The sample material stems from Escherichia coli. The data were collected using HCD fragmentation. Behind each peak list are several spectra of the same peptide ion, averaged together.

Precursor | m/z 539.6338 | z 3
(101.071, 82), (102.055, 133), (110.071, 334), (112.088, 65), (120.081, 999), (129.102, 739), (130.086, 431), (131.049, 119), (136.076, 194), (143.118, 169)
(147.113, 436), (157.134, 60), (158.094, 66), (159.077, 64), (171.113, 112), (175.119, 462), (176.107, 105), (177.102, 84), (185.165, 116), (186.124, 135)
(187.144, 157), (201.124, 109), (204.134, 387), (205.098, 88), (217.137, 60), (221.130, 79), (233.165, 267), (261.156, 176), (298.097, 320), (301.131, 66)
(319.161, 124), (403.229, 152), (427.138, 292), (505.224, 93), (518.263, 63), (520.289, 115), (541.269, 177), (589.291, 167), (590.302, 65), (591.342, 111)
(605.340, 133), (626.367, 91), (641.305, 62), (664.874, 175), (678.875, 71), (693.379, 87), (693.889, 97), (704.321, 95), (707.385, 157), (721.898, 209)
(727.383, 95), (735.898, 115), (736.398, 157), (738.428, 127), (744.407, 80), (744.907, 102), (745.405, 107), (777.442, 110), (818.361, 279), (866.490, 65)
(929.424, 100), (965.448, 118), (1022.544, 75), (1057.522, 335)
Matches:
1. VARAVEEGARVAFGGK [0.99]
Chemical formula: C70H117N23O21 | Intensity explained: 43% | Source protein: Lactaldehyde dehydrogenase (aldA, P25553) | Order not shown by the fragments: V1-A2, R3-E6, E7-R10, V11-A12
Peaks accounted for: 147.113 -> y1, 204.134 -> y2, 261.156 -> y3, 171.113 -> b2, 626.367 -> b6, 520.289 -> b10 2+, 605.340 -> b12 2+, 678.875 -> b13 2+, 707.385 -> b14 2+, 735.898 -> b15 2+, 129.102 -> y1-H2O, 130.086 -> y1-NH3, 186.124 -> y2-H2O, 1022.544 -> b10-NH3, 727.383 -> b15-NH3 2+, 143.118 -> a2, 102.055 -> immonium E, 112.088 -> immonium R-NH3, 120.081 -> immonium F, 736.398 -> b15 2+ M+1